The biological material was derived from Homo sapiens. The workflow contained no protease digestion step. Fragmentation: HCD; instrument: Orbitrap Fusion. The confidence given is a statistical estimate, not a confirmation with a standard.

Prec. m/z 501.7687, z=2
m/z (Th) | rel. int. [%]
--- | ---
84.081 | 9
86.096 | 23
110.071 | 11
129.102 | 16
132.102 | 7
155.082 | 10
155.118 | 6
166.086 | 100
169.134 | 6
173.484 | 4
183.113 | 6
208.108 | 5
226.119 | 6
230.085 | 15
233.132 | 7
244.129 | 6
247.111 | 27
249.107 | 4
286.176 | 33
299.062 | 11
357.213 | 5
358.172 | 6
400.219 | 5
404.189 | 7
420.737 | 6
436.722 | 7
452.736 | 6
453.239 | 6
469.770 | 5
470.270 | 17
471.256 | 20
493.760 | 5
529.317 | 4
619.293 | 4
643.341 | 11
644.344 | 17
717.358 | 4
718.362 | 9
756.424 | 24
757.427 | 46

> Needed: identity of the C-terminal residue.
Leucine or isoleucine (L/I).

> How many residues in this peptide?
Length: 9 residues.

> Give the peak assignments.
84.081	immonium K-NH3
86.096	immonium L/I
132.102	y1
183.113	b2-CH4SO
247.111	b2
286.176	y3
357.213	int. IDK
358.172	int. DKN
400.219	y4
469.770	parent-CH4SO^2
471.256	int. IDKN
643.341	y6
717.358	b6
756.424	y7

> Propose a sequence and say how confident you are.
VM(+15.99)IDKNPGI
Probability correct: 0.99
Other contenders: none

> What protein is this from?
tRNA (guanine(37)-N(1))-methyltransferase (TRMT5, Q32P41), residues 225 to 233.

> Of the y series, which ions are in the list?
y1, y3, y4, y6 and y7.

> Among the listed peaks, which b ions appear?
b2 and b6.